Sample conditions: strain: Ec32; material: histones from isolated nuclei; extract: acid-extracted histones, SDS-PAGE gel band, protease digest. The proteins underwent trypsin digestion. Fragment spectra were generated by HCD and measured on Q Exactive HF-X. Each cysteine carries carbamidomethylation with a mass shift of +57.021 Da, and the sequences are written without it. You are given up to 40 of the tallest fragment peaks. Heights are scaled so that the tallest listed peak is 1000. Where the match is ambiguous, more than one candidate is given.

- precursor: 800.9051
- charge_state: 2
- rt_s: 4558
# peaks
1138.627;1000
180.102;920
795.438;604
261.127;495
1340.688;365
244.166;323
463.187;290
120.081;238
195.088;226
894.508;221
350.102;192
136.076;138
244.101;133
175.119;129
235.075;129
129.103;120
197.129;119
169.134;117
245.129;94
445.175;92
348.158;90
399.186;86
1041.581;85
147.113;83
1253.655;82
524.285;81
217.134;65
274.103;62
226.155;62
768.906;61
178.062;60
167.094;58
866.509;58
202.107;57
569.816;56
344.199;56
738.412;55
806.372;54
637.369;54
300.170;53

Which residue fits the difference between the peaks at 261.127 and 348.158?
Delta = 87.031; match: serine (S) (residue mass 87.032).

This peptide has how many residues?
It has 14 residues.

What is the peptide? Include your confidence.
IM(ox)SDPFVGTLTFTR
Confidence: high

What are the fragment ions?
m/z 1138.627: y10
m/z 795.438: y7
m/z 261.127: b2
m/z 1340.688: y12
m/z 463.187: b4
m/z 120.081: imm(F)
m/z 894.508: y8
m/z 350.102: internal-M(ox)SD
m/z 175.119: y1
m/z 235.075: internal-M(ox)S
m/z 197.129: b2-CH4SO
m/z 245.129: internal-PF
m/z 445.175: b4-H2O
m/z 348.158: b3
m/z 399.186: b4-CH4SO
m/z 1041.581: y9
m/z 1253.655: y11
m/z 524.285: y4
m/z 217.134: internal-PF-CO
m/z 768.906: precursor-CH4SO++
m/z 569.816: y10++
m/z 344.199: internal-PFV
m/z 738.412: y6
m/z 806.372: b7
m/z 637.369: y5

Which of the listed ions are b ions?
b2, b3, b4 and b7.

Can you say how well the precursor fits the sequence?
The theoretical value, m/z 800.9056, yields a relative error of -0.6 ppm.